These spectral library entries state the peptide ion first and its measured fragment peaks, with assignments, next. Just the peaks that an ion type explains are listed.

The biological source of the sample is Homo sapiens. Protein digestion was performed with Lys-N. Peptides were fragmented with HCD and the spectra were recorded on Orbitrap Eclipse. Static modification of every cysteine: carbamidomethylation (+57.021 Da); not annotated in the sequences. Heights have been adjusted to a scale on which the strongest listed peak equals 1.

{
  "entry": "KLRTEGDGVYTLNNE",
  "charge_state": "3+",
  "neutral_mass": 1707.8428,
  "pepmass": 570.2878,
  "Mz": [1220.641,1203.611,1119.587,956.514,928.526,857.437,840.420,800.425,724.378,667.355,658.848,658.347,610.818,601.811,560.293,551.281,478.761,469.757,429.229,392.210,359.120,265.119,262.103,247.109,245.076,244.093,230.078,229.094,228.134,215.139,187.144,148.061,136.076,130.050],
  "h": [0.059,0.121,0.138,0.644,0.192,0.253,0.069,0.213,0.071,0.123,0.070,0.055,0.365,0.560,0.428,0.075,0.649,0.076,0.109,0.060,0.146,0.084,0.213,0.059,0.242,0.059,0.086,0.086,0.065,0.108,0.184,0.262,1.000,0.103],
  "ann": ["b11","b11-NH3","b10","b9","a9","b8","b8-NH3","b7","b13^2","b12^2","b12-NH3^2","b12-H2O^2","b11^2","b11-H2O^2","b10^2","b10-H2O^2","b9^2","b9-H2O^2","b8^2","b7-NH3^2","y3-NH3","YT internal","y2","YT-H2O internal","y2-NH3","y2-H2O","GDG internal","NN internal","LN internal","TL internal","TL-CO internal","y1","imm Y","y1-H2O"]
}
P(correct): 99%

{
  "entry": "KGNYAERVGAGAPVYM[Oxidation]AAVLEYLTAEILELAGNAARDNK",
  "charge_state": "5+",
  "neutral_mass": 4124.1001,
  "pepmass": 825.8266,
  "Mz": [1584.838,1272.668,1271.664,1187.631,1158.588,1152.122,1103.568,1102.594,1082.541,1046.539,1046.050,1037.532,1029.549,981.518,961.488,916.461,911.948,900.478,899.989,876.435,845.428,843.448,840.900,792.920,776.395,767.394,685.862,608.305,587.798,584.622,560.943,512.266,511.930,261.155,243.134,136.076,129.102],
  "h": [0.062,0.138,0.118,0.101,0.147,0.221,0.244,0.389,0.079,0.387,0.376,0.088,0.112,0.255,0.242,0.205,0.374,0.221,0.167,0.223,0.223,0.278,0.201,0.126,0.058,0.835,1.000,0.062,0.196,0.161,0.685,0.132,0.089,0.072,0.076,0.408,0.135],
  "ann": ["y15","b13 iso1","b13","y22^2","y11","y21^2","b11","y20^2","b21^2","b10","y19^2","y19-NH3^2","y10","y18^2","b19^2","y9","b18^2","b8-H2O","y17^2","b17^2","y8","y16^2","b16^2","y15^2","b22^3","b15^2","b14^2","b18^3","b12^2","b17^3","b16^3","b15^3 iso1","b15^3","y2","LE internal","imm Y","y1-H2O"]
}
P(correct): 99%